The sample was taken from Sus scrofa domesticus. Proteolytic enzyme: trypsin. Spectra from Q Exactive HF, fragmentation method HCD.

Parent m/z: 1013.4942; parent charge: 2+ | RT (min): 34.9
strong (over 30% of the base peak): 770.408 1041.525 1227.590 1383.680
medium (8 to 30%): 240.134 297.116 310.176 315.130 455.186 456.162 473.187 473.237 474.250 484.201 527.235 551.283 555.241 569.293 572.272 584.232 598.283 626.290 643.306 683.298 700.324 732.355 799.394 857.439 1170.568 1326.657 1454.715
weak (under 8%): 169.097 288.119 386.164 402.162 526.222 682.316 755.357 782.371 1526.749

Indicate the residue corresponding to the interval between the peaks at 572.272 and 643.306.
Observed 71.034, residue mass 71.037, matched to alanine (A).

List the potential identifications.
VSAENAAGVGEPSSPTVYYK
Est. probability: 99%
Close rivals: n/a

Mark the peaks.
| m/z | ion |
|---|---|
| 1041.525 | y9 |
| 1227.590 | y11 |
| 770.408 | y6 |
| 1383.680 | y13 |
| 1454.715 | y14 |
| 473.237 | y3 |
| 310.176 | y2 |
| 555.241 | b6-NH3 |
| 315.130 | internal-AEN |
| 857.439 | y7 |
| 683.298 | b8-NH3 |
| 240.134 | b3-H2O |
| 1326.657 | y12 |
| 484.201 | b5-NH3 |
| 700.324 | b8 |
| 572.272 | b6 |
| 569.293 | internal-PSSPTV |
| 1170.568 | y10 |
| 297.116 | internal-AEN-H2O |
| 643.306 | b7 |
| 799.394 | b9 |
| 782.371 | b9-NH3 |
| 288.119 | internal-SAE |
| 402.162 | internal-SAEN |
| 169.097 | b2-H2O |
| 682.316 | b8-H2O |
| 386.164 | internal-AENA |

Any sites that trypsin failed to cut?
No site was missed.

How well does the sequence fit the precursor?
Calculated m/z: 1013.4918; error: +2.3 ppm.

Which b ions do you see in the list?
b6, b7, b8 and b9.